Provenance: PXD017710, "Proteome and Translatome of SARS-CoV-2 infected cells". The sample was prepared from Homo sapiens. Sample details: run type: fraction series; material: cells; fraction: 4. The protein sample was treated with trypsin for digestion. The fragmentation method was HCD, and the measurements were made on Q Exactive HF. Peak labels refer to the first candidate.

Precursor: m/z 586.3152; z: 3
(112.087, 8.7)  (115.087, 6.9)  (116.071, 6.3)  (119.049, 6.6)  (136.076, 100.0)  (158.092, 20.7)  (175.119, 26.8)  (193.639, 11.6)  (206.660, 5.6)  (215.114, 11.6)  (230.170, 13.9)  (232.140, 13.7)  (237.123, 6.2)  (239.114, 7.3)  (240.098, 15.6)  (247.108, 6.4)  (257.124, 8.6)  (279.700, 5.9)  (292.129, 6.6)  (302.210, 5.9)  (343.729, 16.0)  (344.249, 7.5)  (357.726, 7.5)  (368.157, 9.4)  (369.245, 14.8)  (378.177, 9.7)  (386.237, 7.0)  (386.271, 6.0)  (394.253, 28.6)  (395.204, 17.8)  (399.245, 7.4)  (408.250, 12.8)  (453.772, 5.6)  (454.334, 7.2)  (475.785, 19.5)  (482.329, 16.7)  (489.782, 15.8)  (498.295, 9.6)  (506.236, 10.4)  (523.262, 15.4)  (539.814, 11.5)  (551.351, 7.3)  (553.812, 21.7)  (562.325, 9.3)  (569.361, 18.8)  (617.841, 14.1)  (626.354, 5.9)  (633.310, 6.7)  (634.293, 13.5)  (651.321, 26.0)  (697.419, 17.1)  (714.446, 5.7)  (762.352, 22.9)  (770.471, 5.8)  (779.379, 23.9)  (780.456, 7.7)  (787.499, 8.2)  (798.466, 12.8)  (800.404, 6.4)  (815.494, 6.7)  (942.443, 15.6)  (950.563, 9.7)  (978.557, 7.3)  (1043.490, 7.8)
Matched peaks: 175.119: y1, 232.140: y2, 395.204: y3, 523.262: y4, 651.321: y5, 779.379: y6, 942.443: y7, 1043.490: y8, 386.271: b1, 193.639: b1(2+), 714.446: b4, 357.726: b4(2+), 815.494: b5, 408.250: b5(2+), 978.557: b6, 489.782: b6(2+), 553.812: b7(2+), 617.841: b8(2+), 158.092: y1-17, 215.114: y2-17, 378.177: y3-17, 506.236: y4-17, 634.293: y5-17, 762.352: y6-17, 482.329: b2-17, 569.361: b3-17, 697.419: b4-17, 798.466: b5-17, 399.245: b5-18(2+), 787.499: a5, 950.563: a6, 257.124: int. QQ, 292.129: int. YQ, 112.087: Imm-R-17, 136.076: Imm-Y, 230.170: whole tag
Rank 1: (tmt)-RISQTYQQQYGR
Match confidence: very strong, 99%
Molecular formula: C73[13C]4H122N23[15N]O23; Matched intensity: 69%; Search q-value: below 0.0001; Source protein: Annexin A4 (ANXA4, P09525); Protein positions: 123-134; Protein's organism: Homo sapiens; Measured neutral mass: 1755.924 Da; Residues whose order the peaks leave open: I2-Q4